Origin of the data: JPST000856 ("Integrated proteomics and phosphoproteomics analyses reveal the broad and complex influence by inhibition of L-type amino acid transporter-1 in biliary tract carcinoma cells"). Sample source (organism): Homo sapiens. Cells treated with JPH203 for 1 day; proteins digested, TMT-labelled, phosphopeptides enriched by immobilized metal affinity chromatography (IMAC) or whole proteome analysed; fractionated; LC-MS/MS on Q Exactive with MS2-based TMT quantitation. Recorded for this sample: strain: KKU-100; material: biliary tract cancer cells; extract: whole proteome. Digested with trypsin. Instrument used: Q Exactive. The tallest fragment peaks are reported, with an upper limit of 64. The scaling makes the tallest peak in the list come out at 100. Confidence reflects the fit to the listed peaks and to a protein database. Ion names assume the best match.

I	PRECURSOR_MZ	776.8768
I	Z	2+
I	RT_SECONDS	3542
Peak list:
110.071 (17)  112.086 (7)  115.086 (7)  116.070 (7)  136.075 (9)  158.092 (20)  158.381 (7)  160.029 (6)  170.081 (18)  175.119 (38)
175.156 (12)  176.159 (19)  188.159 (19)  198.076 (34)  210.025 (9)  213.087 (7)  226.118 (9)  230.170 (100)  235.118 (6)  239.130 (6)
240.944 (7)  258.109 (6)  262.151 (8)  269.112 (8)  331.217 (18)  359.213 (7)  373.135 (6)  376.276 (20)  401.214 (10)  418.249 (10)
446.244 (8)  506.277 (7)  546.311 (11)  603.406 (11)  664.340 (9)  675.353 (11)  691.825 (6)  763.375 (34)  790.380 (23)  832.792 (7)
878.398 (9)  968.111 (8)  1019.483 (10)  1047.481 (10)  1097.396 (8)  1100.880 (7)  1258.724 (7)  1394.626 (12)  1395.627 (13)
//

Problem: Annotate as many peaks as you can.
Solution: {"y1": 175.119, "y2": 262.151, "y4": 506.277, "y6": 763.375, "y7": 878.398, "b1": 331.217, "b2": 418.249, "b3": 546.311, "b4": 675.353, "b5": 790.380, "b7": 1047.481, "y1-NH3": 158.092, "a7": 1019.483, "internal QED": 373.135, "imm. R-NH3": 112.086, "whole tag": 230.170}

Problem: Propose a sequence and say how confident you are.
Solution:
1. (tmt)-TSQEDQEMLSR 0.99

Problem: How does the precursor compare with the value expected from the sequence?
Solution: -0.7 ppm, based on a calculated m/z of 776.8774.